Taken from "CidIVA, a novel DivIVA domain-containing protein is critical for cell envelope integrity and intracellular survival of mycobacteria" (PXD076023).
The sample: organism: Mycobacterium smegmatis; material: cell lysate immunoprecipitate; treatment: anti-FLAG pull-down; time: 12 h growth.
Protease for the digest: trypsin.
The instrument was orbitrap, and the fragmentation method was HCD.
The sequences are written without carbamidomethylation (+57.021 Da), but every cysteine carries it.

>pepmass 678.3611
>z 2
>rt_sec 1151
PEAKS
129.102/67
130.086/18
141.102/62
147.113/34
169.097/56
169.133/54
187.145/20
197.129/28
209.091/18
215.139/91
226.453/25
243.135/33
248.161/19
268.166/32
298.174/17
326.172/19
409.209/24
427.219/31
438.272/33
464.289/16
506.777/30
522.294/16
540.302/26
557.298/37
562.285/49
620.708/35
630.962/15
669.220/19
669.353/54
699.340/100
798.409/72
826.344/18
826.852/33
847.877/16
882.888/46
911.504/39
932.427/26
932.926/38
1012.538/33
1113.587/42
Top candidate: ELTTLVHGEGATK, 99%
Theoretical neutral mass: 1354.7092 Da | Error: -1.2 ppm | Matched intensity: 55% | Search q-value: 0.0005 | Precursor neutral mass: 1354.708 Da | Order not shown by the fragments: E1-L2, G8-A11
Matched peaks: 129.102 -> y1-H2O | 130.086 -> y1-NH3 | 147.113 -> y1 | 215.139 -> a2 | 243.135 -> b2 | 248.161 -> y2 | 326.172 -> b3-H2O | 427.219 -> b4-H2O | 506.777 -> y10(2+) | 540.302 -> b5-H2O | 557.298 -> y11(2+) | 562.285 -> y6 | 669.353 -> prec-H2O(2+) | 699.340 -> y7 | 798.409 -> y8 | 911.504 -> y9 | 1012.538 -> y10 | 1113.587 -> y11